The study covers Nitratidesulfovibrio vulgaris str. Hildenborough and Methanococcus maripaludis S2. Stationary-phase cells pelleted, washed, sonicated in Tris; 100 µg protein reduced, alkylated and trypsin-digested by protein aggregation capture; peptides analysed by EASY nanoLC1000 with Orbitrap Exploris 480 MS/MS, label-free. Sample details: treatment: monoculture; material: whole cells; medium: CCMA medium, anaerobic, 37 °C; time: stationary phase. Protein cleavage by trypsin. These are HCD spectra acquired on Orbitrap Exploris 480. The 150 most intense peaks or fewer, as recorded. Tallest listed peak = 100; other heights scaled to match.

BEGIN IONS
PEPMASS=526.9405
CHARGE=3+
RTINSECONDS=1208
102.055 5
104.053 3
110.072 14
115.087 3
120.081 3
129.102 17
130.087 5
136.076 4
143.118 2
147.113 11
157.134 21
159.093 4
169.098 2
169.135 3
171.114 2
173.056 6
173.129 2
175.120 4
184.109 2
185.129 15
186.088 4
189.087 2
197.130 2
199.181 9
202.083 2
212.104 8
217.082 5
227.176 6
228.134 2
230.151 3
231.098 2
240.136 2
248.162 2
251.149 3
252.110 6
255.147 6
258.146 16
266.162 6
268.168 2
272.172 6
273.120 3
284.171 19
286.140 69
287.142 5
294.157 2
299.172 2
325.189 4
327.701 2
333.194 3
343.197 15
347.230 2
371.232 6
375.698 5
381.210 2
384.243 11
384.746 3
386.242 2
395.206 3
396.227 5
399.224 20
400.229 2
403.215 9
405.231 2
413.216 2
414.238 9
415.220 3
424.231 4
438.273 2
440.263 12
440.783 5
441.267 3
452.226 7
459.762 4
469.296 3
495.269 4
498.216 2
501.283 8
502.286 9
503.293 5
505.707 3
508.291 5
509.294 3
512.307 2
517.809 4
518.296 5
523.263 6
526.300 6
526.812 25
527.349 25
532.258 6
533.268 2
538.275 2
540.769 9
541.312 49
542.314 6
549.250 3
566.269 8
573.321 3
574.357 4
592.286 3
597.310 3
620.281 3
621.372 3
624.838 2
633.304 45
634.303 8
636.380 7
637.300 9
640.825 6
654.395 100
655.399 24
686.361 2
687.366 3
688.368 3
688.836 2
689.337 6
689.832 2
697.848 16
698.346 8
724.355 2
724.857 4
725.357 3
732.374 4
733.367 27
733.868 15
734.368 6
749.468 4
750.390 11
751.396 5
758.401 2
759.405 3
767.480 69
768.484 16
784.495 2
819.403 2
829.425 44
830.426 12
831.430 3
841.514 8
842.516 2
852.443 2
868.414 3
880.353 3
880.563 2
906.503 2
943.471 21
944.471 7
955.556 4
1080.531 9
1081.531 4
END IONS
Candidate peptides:
1. IANSLHNPVTEMPR, very strong
Elemental formula: C67H111N21O21S
Calculated monoisotopic mass: 1577.7984 Da
Error: +0.8 ppm
Matched intensity: 32%
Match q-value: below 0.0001
Source protein: Phosphoribosylformylglycinamidine synthase subunit PurL (purL, Q6M0T9)
Protein's organism: Methanococcus maripaludis
Peaks accounted for:
mz,ion
633.304,y5+
829.425,y7+
733.367,y13++
157.134,a2+
943.471,y8+
697.848,y12++
185.129,b2+
733.868,y13++ M+1
110.072,imm H
830.426,y7+ M+1
750.390,b7+
403.215,y3+
540.769,y9++
1080.531,y9+
698.346,y12++ M+1
634.303,y5+ M+1
944.471,y8+ M+1
452.226,internal NSLH
532.258,y4+
689.337,y12-NH3++
734.368,y13++ M+2
272.172,y2+
640.825,y11++
255.147,y2-NH3+
751.396,b7+ M+1
375.698,b7++
102.055,imm E
732.374,y6+
1081.531,y9+ M+1
724.857,y13-NH3++
175.120,y1+
424.231,b8++
104.053,imm M
597.310,y10++
725.357,y13-NH3++ M+1
831.430,y7+ M+2
415.220,y7++
273.120,internal ANS
688.836,y12-H2O++
689.832,y12-NH3++ M+1
299.172,b3+
724.355,y13-H2O++
Looks chimeric with: DGLIITGVHK, 2+, precursor 526.81. Ions: y1+ 147.113, b2+ 173.056, y2+ 284.171, b3+ 286.140, b4+ 399.224, y4+ 440.263, b5+ 512.307, y5+ 541.312, y6+ 654.395, y7+ 767.480, y8+ 880.563, b9+ 906.503